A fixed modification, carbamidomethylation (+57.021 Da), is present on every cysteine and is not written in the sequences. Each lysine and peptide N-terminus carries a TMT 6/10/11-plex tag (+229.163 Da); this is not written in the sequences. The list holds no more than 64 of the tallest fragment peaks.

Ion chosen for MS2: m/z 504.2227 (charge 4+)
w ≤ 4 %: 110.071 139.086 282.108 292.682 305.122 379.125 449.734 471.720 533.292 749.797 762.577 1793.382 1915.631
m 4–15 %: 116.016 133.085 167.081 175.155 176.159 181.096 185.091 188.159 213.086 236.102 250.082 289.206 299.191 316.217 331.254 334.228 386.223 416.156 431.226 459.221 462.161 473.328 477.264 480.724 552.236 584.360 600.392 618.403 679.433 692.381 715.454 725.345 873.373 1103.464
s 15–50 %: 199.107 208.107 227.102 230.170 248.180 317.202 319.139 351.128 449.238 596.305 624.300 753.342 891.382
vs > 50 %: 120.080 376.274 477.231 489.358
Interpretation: SCFES(ph)S(ph)PDPELK
Certainty: 99%
Calculated mass: 2012.8609 Da
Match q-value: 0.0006
Neutral mass: 2012.862 Da
Fragment ions: {"376.274": "y1 +K", "489.358": "y2 +L", "618.403": "y3 +E", "715.454": "y4 +P", "317.202": "b1 +S", "477.231": "b2 +C", "624.300": "b3 +F", "753.342": "b4 +E", "600.392": "y3-H2O", "459.221": "b2-H2O", "289.206": "a1", "449.238": "a2", "596.305": "a3", "725.345": "a4", "185.091": "internal-PD-CO", "199.107": "internal-PE-CO", "213.086": "internal-PD", "227.102": "internal-PE", "120.080": "immonium F", "230.170": "whole tag"}

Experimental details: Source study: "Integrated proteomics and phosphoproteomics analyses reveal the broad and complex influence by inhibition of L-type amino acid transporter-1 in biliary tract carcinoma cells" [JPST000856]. Organism: Homo sapiens. Conditions of this sample: strain: KKU-100; material: biliary tract cancer cells; extract: IMAC phosphopeptide enrichment. Digested with trypsin. Measured on Q Exactive.